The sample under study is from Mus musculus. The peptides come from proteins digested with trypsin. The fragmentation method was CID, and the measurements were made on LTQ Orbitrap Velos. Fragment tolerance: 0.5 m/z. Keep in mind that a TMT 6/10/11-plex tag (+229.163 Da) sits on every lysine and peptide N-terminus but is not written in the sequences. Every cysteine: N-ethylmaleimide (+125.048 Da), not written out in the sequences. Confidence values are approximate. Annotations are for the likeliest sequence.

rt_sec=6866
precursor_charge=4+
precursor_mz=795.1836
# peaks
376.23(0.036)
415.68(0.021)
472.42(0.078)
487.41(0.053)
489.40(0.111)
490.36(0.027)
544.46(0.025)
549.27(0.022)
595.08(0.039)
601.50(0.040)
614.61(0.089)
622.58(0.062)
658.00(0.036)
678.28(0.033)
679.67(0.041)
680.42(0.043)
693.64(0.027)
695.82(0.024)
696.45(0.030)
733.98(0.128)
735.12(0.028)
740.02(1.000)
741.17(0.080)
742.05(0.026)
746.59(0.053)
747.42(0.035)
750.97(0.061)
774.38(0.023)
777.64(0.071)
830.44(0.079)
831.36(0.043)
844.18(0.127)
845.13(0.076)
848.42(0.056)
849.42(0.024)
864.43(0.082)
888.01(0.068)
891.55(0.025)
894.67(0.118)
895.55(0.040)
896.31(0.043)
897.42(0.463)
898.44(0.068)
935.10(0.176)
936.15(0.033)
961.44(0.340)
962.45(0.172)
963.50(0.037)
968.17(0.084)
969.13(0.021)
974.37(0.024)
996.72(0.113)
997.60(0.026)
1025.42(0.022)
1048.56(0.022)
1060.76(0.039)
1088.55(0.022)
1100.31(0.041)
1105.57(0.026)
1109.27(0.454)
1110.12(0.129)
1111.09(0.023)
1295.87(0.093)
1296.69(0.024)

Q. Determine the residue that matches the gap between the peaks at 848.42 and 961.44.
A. For a gap of 113.02, the match is leucine or isoleucine (L/I), with residue mass 113.08.

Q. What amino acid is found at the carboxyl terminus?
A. Lysine [K].

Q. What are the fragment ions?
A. y1+ 376.23 | y2+ 489.40 | y2+ iso1 490.36 | y18-H2O+++ 733.98 | y18+++ 740.02 | y12++ 750.97 | y13++ 844.18 | b5+ 848.42 | b5+ iso1 849.42 | y14++ 894.67 | b13++ 897.42 | b6+ 961.44 | b6+ iso1 962.45 | y15++ 968.17 | y16++ 996.72 | y17++ 1060.76 | y18++ 1109.27 | b21++ 1295.87

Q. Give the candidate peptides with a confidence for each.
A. QEPYTLPQGFTWDALDLGDRGVLK 99%

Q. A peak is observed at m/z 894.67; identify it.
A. It is y14++ at m/z 894.67: the last 14 residues (TWDALDLGDRGVLK), charge 2+.